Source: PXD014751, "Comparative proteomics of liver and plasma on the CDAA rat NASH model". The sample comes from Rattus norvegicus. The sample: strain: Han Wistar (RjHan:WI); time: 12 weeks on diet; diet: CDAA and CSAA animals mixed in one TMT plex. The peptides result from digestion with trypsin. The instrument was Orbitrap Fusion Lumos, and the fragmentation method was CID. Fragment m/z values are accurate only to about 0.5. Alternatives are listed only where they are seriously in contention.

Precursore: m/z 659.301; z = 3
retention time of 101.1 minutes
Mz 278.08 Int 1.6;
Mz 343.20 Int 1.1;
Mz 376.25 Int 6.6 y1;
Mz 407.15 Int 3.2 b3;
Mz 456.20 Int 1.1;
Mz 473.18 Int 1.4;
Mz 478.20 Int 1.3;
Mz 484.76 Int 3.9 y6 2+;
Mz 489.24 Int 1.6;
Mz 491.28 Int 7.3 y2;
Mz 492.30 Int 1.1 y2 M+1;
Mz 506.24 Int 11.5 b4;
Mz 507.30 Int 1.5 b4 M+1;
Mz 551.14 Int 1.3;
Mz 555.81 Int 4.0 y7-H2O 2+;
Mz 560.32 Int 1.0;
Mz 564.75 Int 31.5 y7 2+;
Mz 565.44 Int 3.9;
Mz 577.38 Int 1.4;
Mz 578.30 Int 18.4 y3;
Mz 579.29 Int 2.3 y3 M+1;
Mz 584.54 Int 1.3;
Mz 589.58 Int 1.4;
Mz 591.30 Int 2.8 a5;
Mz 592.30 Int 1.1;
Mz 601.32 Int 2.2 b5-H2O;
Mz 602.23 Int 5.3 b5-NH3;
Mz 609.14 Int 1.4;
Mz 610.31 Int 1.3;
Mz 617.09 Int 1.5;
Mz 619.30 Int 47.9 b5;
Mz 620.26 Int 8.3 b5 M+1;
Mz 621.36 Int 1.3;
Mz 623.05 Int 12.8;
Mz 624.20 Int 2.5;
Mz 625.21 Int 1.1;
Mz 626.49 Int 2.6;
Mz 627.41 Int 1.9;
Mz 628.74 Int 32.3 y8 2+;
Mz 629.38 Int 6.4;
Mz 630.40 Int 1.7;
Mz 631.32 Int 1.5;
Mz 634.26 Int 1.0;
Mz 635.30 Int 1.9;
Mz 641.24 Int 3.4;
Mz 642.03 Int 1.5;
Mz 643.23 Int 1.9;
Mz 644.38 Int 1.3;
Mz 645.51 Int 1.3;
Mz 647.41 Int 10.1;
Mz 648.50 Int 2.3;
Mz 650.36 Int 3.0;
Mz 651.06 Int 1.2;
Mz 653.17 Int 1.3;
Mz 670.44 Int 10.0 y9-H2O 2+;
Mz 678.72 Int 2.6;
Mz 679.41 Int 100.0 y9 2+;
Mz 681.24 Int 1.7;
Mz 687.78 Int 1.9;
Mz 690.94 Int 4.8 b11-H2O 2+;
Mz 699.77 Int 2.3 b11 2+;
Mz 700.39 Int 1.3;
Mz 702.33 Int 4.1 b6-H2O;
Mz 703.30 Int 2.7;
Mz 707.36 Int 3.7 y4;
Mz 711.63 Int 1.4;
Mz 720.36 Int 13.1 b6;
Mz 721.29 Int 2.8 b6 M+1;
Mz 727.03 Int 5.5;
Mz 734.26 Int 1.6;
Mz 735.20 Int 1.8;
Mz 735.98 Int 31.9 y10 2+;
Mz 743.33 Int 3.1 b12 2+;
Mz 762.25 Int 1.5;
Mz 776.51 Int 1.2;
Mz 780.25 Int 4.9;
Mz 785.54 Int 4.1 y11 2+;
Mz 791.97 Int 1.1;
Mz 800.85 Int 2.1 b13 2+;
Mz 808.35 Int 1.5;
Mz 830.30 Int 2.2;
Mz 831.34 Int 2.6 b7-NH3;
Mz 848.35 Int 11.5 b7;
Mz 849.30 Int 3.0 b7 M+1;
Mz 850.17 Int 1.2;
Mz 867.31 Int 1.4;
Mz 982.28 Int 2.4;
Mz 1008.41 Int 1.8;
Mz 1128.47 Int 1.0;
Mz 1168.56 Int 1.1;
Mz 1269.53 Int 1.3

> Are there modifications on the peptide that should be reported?
Yes. The peptide carries the following: carbamidomethylation on C8, carbamidomethylation on C9 and a TMT 6/10/11-plex tag on K14.

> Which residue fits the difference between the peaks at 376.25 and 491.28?
Gap: 115.03 | Match: aspartate (D) | Residue mass: 115.03

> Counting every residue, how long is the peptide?
14 residues.

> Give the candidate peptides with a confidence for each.
YNEVLTQC[Carbamidomethyl]C[Carbamidomethyl]TESDK[TMT6plex]
Confidence in the match: confident

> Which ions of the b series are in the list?
b3, b4, b5, b6, b7, b11, b12 and b13.

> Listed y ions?
y1, y2, y3, y4, y6, y7, y8, y9, y10 and y11.

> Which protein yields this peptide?
Albumin (Alb, P02770), residues 185 to 198.